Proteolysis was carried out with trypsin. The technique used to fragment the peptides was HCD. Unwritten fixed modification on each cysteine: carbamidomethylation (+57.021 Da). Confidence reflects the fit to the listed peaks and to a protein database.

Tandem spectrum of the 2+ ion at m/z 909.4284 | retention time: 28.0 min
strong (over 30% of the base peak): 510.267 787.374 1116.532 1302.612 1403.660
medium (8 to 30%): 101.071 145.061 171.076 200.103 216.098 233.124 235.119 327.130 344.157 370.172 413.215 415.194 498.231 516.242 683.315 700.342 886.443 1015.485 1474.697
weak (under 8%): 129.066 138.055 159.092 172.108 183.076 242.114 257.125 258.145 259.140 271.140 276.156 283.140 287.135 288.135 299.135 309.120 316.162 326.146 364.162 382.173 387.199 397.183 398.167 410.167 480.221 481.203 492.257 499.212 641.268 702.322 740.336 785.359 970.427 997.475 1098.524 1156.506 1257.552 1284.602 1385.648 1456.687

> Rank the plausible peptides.
SGAQATWTEVSW[Trp->Kynurenin]PHEK
P(correct): 90%

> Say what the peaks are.
Q immonium 101.071 | internal GA 129.066 | b2 145.061 | W immonium 159.092 | internal AQ-CO 172.108 | internal AQ 200.103 | b3 216.098 | internal PH 235.119 | internal GAQ 257.125 | y2-H2O 258.145 | internal AQA 271.140 | y2 276.156 | internal TW 288.135 | a4 316.162 | b4-H2O 326.146 | b4-NH3 327.130 | b4 344.157 | internal PHE 364.162 | a5 387.199 | b5-H2O 397.183 | b5-NH3 398.167 | y3 413.215 | b5 415.194 | y4-H2O 492.257 | b6-H2O 498.231 | b6-NH3 499.212 | y4 510.267 | b6 516.242 | y5-NH3 683.315 | y5 700.342 | b7 702.322 | b8-H2O 785.359 | y6 787.374 | y7 886.443 | y8-H2O 997.475 | y8 1015.485 | y9-H2O 1098.524 | y9 1116.532 | y10-H2O 1284.602 | y10 1302.612 | y11-H2O 1385.648 | y11 1403.660 | y12-H2O 1456.687 | y12 1474.697

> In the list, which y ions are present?
y2, y3, y4, y5, y6, y7, y8, y9, y10, y11 and y12.

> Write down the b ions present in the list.
b2, b3, b4, b5, b6 and b7.